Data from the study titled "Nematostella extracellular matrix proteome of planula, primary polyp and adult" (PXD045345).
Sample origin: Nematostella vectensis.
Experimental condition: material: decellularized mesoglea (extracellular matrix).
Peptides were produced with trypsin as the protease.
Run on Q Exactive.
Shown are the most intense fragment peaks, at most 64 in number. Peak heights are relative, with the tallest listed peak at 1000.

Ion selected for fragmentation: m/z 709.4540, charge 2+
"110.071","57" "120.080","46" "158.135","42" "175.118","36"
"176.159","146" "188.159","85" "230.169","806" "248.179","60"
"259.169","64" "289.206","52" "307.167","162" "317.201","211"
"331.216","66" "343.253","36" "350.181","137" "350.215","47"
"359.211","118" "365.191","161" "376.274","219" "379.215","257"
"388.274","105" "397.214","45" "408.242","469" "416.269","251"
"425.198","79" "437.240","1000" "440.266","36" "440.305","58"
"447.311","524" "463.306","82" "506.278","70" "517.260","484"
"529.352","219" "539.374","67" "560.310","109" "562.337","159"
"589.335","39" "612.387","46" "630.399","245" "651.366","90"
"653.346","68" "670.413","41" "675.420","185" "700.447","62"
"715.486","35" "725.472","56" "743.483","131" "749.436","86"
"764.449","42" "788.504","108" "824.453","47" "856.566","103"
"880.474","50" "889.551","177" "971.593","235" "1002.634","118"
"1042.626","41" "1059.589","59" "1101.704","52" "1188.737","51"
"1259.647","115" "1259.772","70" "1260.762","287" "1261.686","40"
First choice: [TMT6plex]-SVLTIIDAK[TMT6plex]
How sure: confident, 99%
Lower-ranked matches: none found
Molecular formula: C59[13C]8H118N12[15N]2O18
Error: -1.6 ppm
Intensity explained: 45%
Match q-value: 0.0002
Source protein: Ig-like domain-containing protein (NEMVEDRAFT_v1g81070, A7RGM2)
Position in protein: 415-423
Neutral mass: 1416.893 Da
Assignments: 230.169 is tag ion, 289.206 is a1, 317.201 is b1, 376.274 is y1, 388.274 is a2, 416.269 is b2, 447.311 is y2, 529.352 is b3, 562.337 is y3, 612.387 is b4-H2O, 630.399 is b4, 675.420 is y4, 700.447 is prec-H2O++, 715.486 is a5, 725.472 is b5-H2O, 743.483 is b5, 788.504 is y5, 856.566 is b6, 889.551 is y6, 971.593 is b7, 1002.634 is y7, 1042.626 is b8, 1101.704 is y8